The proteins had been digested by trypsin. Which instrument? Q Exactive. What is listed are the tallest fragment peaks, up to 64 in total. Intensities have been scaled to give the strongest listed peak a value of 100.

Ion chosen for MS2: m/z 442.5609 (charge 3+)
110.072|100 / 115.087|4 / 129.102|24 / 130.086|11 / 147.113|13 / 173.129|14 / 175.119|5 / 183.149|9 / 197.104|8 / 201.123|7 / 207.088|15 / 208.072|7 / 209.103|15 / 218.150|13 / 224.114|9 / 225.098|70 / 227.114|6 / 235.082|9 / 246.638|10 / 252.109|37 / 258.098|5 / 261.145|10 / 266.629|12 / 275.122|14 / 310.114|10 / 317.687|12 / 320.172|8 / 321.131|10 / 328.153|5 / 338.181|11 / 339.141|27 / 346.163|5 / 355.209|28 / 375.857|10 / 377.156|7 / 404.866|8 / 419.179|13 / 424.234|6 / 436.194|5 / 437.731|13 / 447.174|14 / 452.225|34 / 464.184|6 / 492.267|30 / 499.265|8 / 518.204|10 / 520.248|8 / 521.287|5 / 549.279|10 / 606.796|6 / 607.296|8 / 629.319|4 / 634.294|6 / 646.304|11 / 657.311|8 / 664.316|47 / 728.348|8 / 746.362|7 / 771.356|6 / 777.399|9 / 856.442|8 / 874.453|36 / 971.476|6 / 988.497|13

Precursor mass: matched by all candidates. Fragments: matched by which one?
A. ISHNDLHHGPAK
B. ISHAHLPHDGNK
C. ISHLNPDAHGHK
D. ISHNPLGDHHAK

Which one? D, ISHNPLGDHHAK. Matched fragment ions of the b and y series: 9 for A, 5 for B, 8 for C and 17 for D.

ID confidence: 0.99
Peaks accounted for:
110.072	immonium H
129.102	y_1-H2O
130.086	y_1-NH3
147.113	y_1
173.129	a_2
197.104	int(SH-CO)
201.123	b_2
207.088	int(SH-H2O)
209.103	int(HA)
218.150	y_2
224.114	int(HN-CO)
225.098	int(SH)
246.638	y_4++
252.109	int(HN)
266.629	b_5-NH3++
310.114	int(GDH)
320.172	b_3-H2O
321.131	int(SHN-H2O)
338.181	b_3
339.141	int(SHN)
346.163	int(HHA)
355.209	y_3
375.857	y_10+++
404.866	y_11+++
424.234	a_4
436.194	int(SHNP)
437.731	y_8++
447.174	int(GDHH)
452.225	b_4
492.267	y_4
520.248	int(PLGDH)
521.287	a_5
549.279	b_5
606.796	y_11++
607.296	y_5
646.304	y_6-H2O
657.311	int(PLGDHH)
664.316	y_6
777.399	y_7
856.442	y_8-H2O
874.453	y_8
971.476	b_9
988.497	y_9